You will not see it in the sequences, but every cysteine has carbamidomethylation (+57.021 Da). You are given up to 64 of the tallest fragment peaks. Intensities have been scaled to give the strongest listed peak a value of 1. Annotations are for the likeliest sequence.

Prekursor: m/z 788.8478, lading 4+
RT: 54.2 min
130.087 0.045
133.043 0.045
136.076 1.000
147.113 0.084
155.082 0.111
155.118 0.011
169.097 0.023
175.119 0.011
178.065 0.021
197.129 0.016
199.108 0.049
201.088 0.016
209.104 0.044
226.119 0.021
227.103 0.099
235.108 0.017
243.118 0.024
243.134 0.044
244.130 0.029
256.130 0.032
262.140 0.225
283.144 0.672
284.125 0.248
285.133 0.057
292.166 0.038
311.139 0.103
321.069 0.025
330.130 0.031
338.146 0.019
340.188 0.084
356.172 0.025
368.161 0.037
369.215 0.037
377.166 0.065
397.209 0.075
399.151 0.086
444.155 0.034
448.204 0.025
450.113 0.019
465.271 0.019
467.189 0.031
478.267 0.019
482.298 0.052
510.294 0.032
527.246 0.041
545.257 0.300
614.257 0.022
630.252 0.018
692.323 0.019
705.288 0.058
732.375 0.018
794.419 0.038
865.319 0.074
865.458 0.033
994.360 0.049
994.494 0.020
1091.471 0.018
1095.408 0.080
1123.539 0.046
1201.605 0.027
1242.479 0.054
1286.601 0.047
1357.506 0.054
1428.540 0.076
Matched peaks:
147.11 → y(1)+ +K
262.14 → y(2)+ +D
377.17 → y(3)+ +D
448.20 → y(4)+ +A
545.26 → y(5)+ +P
705.29 → y(6)+ +C
865.32 → y(7)+ +C
994.36 → y(8)+ +E
1095.41 → y(9)+ +T
1242.48 → y(10)+ +F
1357.51 → y(11)+ +D
1428.54 → y(12)+ +A
311.14 → b(2)+ +FY
368.16 → b(3)+ +G
130.09 → y(1)-NH3+
244.13 → y(2)-H2O+
527.25 → y(5)-H2O+
283.14 → a(2)+
155.08 → internal GP
169.10 → internal PA
199.11 → internal PE-CO
201.09 → internal AE
209.10 → internal HA
227.10 → internal PE
243.13 → internal EL
284.13 → internal GPE
285.13 → internal FH
292.17 → internal YK
321.07 → internal CC
330.13 → internal AEE
338.15 → internal HAE
340.19 → internal PEL
356.17 → internal FHA
397.21 → internal GPEL
399.15 → internal PADD
444.16 → internal CPAD
450.11 → internal ECC
467.19 → internal HAEE
133.04 → immonium C(cam)
136.08 → immonium Y
Best match: FYGPELLFHAEEYKADFTECCPADDK, probability 99%
Modified residues: only the fixed ones; Precursor error: +1.3 ppm; Intensity explained: 87%; Bond coverage: 14 of 25; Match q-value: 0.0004; Neutral mass: 3151.362 Da; Cleavage: one end was not made by the enzyme

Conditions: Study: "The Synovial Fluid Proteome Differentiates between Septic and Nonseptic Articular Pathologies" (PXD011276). Organism of origin: Equus caballus. Experimental condition: material: synovial fluid; health: osteochondrosis; extract: ProteoMiner low-abundance protein enrichment, on-bead tryptic digest. Protease used: trypsin. Recorded on Q Exactive.